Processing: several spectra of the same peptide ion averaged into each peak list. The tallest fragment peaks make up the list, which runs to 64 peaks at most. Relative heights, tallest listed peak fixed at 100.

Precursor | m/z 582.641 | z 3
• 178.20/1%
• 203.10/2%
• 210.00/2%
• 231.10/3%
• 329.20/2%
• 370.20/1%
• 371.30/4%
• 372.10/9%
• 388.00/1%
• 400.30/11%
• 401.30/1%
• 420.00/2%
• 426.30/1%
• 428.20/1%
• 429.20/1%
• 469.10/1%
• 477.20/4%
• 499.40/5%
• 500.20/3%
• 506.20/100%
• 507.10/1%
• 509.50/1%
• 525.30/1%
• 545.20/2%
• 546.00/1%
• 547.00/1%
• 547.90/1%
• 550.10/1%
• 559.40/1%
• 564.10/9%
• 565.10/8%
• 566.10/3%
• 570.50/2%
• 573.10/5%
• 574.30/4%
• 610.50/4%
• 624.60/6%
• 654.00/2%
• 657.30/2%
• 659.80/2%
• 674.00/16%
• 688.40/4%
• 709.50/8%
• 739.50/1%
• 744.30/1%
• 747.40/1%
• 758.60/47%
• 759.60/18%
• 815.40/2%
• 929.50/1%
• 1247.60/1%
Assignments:
  203.10 a2
  231.10 b2
  329.20 y3
  400.30 y4
  401.30 y4 13C
  499.40 y5
  506.20 y14^3
  545.20 y10^2
  624.60 b11^2
  674.00 b12^2
  709.50 b13^2
  758.60 y14^2
Assignment: VMPICLPSKDYVAPGR
Chance of being right: 90%
PTMs: none
Calculated monoisotopic mass: 1744.9004 Da
Intensity explained: 65%
Bond coverage: 5 of 15
Protein match: Haptoglobin (Hp, P06866)
Order taken from the database: V1-M2, P3-L6, P7-Y11, P14-R16

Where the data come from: Taxon: Rattus norvegicus. Precursors were fragmented using CID. Expect fragment mass errors of up to 0.5 m/z.